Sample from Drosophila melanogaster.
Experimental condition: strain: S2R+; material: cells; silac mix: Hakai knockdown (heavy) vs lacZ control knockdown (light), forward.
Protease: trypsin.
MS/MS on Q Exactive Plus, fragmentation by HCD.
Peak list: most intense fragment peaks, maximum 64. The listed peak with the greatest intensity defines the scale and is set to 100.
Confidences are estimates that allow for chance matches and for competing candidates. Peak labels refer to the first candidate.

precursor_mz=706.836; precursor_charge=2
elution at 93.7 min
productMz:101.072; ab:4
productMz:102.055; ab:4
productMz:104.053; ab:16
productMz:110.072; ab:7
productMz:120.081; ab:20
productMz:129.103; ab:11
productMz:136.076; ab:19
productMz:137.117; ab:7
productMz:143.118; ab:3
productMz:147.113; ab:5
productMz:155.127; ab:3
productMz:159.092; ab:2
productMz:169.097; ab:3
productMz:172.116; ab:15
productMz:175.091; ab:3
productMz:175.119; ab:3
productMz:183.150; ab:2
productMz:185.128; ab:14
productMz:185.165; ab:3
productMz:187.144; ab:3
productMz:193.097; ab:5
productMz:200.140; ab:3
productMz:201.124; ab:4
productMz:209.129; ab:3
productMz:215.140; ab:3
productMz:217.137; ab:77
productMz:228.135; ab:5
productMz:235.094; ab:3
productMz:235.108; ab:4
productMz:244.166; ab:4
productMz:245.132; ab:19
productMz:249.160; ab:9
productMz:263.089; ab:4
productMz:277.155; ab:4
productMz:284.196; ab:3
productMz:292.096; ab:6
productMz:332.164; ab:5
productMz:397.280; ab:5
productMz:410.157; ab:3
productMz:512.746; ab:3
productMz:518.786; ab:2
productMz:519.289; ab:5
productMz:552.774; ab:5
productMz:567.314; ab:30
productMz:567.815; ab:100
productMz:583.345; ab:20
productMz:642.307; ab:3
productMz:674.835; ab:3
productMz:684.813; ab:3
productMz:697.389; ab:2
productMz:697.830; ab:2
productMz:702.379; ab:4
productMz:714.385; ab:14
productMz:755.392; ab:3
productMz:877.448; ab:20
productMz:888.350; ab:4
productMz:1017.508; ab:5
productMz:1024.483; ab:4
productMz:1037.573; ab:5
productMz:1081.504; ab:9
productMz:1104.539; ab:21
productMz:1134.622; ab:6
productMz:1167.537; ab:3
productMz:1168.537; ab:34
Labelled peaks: a2 (217.137), y10 (1168.537), y10-CH4SO (1104.539), y7 (877.448), y5 (583.345), immonium Y (136.076), b2 (245.132), immonium M (104.053), y6 (714.385), y1 (185.128), y9 (1081.504), int SGM(+15.99) (292.096), y9-CH4SO (1017.508), y3 (397.280), b3 (332.164), int IS (201.124), immonium E (102.055), y8 (1024.483), y8^2+ (512.746), p-CH4SO^2+ (674.835), y2 (284.196), p-H2O^2+ (697.830)
Putative IDs:
* MISGM(+15.99)YMGELVR(+10.01) | 0.99
Mods: oxidation on M5 and a heavy SILAC label on R12 | Molecular formula: C53[13C]6H99N11[15N]4O18S3 | Calculated monoisotopic mass: 1411.6537 Da | Intensity explained: 49% | Order not shown by the fragments: M1-I2, G8-E9